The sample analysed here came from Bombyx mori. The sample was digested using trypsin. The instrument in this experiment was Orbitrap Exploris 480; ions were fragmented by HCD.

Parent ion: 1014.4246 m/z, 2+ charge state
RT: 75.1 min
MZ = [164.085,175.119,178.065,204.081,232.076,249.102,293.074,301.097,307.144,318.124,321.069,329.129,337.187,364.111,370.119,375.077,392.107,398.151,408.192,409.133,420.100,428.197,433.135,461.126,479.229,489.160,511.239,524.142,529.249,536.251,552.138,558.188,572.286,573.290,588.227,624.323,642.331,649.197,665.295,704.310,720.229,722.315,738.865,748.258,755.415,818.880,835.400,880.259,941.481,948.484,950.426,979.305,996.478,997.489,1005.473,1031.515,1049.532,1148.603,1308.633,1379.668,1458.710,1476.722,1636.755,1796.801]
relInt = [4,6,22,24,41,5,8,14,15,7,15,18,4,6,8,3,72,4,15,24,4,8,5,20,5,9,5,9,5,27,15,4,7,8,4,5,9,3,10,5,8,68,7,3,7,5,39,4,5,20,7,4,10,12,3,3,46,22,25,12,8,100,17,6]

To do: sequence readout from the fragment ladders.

The 2+ precursor at m/z 1014.4246 corresponds to a neutral mass of 2026.835 Da.

Reading from the C-terminal end, the y series starts at water plus a proton (19.018):
y2 307.144: +288.126 = possibly C(+57.02) + K (order not shown)
y3 408.192: +101.048 = T
y4 479.229: +71.037 = A
y5 536.251: +57.022 = G
y6 665.295: +129.044 = E
y7 722.315: +57.020 = G
y8 835.400: +113.085 = L/I
y9 948.484: +113.084 = L/I
y10 1049.532: +101.048 = T
y11 1148.603: +99.071 = V
y12 1308.633: +160.030 = C(+57.02)
y13 1379.668: +71.035 = A
y14 1476.722: +97.054 = P
y15 1636.755: +160.033 = C(+57.02)
The gap from the last y ion to the whole peptide (MH+) is 391.09, which corresponds to an open gap

b series | from N-terminus | start H+ (1.007):
b2 232.076: +231.069 = possibly A + C(+57.02) (order not shown)
b3 392.107: +160.031 = C(+57.02)
b4 552.138: +160.031 = C(+57.02)
b5 649.197: +97.059 = P
b6 720.229: +71.032 = A
b7 880.259: +160.030 = C(+57.02)

Result: [231.069]C[Carbamidomethyl]C[Carbamidomethyl]PAC[Carbamidomethyl]VTLLGEGAT[288.126], incomplete where a mass is shown. Any L could be I.

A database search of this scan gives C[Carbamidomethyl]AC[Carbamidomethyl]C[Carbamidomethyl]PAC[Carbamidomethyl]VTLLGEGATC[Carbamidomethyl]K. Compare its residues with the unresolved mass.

231.069: C[Carbamidomethyl]A, 231.068 by calculation
288.126: C[Carbamidomethyl]K, 288.126 by calculation
Peptide mass: 2026.840 Da (calculated).

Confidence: 99%
Ions assigned:
y14 1476.722
b3 392.107
y7 722.315
y10 1049.532
b2 232.076
y8 835.400
y5 536.251
y12 1308.633
a2 204.081
y11 1148.603
y9 948.484
int(C[Carbamidomethyl]PA) 329.129
y15 1636.755
int(C[Carbamidomethyl]C[Carbamidomethyl]) 321.069
y3 408.192
b4 552.138
y2 307.144
y13 1379.668
y6 665.295
int(AC[Carbamidomethyl]C[Carbamidomethyl]P) 489.160
a4 524.142
int(PAC[Carbamidomethyl]VTL) 642.331
int(C[Carbamidomethyl]C[Carbamidomethyl]-CO) 293.074
b6 720.229
y14-H2O 1458.710
int(PAC[Carbamidomethyl]V) 428.197
y14++ 738.865
a3 364.111
y7-H2O 704.310
int(PAC[Carbamidomethyl]VT) 529.249
y4 479.229
y15++ 818.880
b7 880.259
b5 649.197
y10-H2O 1031.515